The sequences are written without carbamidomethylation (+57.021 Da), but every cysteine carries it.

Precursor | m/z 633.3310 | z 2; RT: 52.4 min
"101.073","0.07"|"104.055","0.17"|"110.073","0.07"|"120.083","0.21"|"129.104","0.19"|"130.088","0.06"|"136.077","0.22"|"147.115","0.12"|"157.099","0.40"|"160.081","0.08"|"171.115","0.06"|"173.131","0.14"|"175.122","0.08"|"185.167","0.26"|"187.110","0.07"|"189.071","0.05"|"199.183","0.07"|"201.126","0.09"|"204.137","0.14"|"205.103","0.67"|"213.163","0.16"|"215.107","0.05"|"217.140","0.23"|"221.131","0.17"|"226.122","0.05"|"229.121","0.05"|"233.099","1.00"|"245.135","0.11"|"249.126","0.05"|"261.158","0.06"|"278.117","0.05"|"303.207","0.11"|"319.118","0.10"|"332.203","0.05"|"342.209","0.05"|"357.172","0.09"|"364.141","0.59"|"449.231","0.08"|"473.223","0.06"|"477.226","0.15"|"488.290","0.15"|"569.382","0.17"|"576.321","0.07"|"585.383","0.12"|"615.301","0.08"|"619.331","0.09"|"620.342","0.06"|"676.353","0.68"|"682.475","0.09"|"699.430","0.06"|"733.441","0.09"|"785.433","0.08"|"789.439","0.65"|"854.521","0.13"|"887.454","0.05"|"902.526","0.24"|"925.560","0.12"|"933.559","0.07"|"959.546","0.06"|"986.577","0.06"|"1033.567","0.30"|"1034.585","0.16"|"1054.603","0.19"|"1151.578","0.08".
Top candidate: TMMIIGMGQVGK
Certainty: confident
Modified residues: none | Chemical formula: C53H96N14O15S3 | Theoretical neutral mass: 1264.6342 Da | Precursor error: +10.5 ppm | Matched intensity: 62% | Cleavages seen: 9 of 11 | Taxon: Carnobacterium maltaromaticum
Fragment annotation:
m/z 101.07: immonium Q
m/z 104.06: immonium M
m/z 129.10: y1-H2O
m/z 130.09: y1-NH3
m/z 147.12: y1
m/z 157.10: int. VG
m/z 171.12: int. IG
m/z 187.11: y2-NH3
m/z 189.07: int. GM
m/z 204.14: y2
m/z 205.10: a2
m/z 217.14: int. MI-CO
m/z 233.10: b2
m/z 245.14: int. MI
m/z 303.21: y3
m/z 364.14: b3
m/z 449.23: a4
m/z 477.23: b4
m/z 488.29: y5
m/z 619.33: y6
m/z 676.35: y7
m/z 789.44: y8
m/z 902.53: y9
m/z 1033.57: y10
Likely also present: LVEAGDLPIIAR, charge 2, m/z 633.88; its peaks: y1 175.12, b2 213.16, b3 342.21, y5 569.38, y6 682.48, y8 854.52, y9 925.56, y10 1054.60

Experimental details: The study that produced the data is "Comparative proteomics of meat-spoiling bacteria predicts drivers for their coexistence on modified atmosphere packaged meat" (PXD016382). Conditions of this sample: material: bacterial cells; medium: meat simulation medium; time: exponential growth phase. The digesting enzyme was trypsin. Note that the data were acquired on Q Exactive HF-X with HCD fragmentation.